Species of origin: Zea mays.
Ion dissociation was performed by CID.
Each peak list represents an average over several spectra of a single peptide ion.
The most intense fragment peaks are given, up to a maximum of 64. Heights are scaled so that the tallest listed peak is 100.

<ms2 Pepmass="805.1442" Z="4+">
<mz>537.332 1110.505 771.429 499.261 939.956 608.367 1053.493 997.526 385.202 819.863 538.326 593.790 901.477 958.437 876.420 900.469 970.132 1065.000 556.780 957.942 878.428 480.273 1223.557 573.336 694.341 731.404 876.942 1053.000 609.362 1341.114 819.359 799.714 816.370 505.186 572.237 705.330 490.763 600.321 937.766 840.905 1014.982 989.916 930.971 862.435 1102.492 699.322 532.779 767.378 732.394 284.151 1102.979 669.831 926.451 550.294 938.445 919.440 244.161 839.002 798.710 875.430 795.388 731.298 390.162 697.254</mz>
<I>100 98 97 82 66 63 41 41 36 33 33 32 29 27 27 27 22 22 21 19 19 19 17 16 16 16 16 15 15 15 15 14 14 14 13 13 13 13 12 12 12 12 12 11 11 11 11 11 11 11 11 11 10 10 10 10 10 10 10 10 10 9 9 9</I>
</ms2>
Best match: KLPAYTGMAQ(deam)FVSHFAEPEDPEYAPPVPK (prob. 0.90)
Mods: deamidation on Q10
Elemental formula: C150H217N33O44S
Monoisotopic mass: 3216.5478 Da
Intensity explained: 49%
Cleavages seen: 11 of 28
Order not shown by the fragments: K1-Y5, T6-G7, A9-E17, P18-E19, P25-V27, P28-K29
What each peak is:
| m/z | ion |
|---|---|
| 244.161 | y2 |
| 390.162 | internal-PEY |
| 490.763 | y9-NH3++ |
| 499.261 | y9++ |
| 505.186 | internal-DPEY |
| 537.332 | y5 |
| 538.326 | y5 isotope |
| 556.780 | y10++ |
| 573.336 | b5 |
| 608.367 | y6 |
| 609.362 | y6 isotope |
| 669.831 | y12++ |
| 731.404 | b7 |
| 771.429 | y7 |
| 816.370 | b22+++ |
| 862.435 | b8 |
| 900.469 | y8 |
| 901.477 | y8 isotope |
| 997.526 | y9 |
| 1053.493 | b19++ |
| 1102.492 | b20-NH3++ |
| 1102.979 | b20-NH3++ isotope |
| 1223.557 | y11-H2O |
| 1341.114 | b24++ |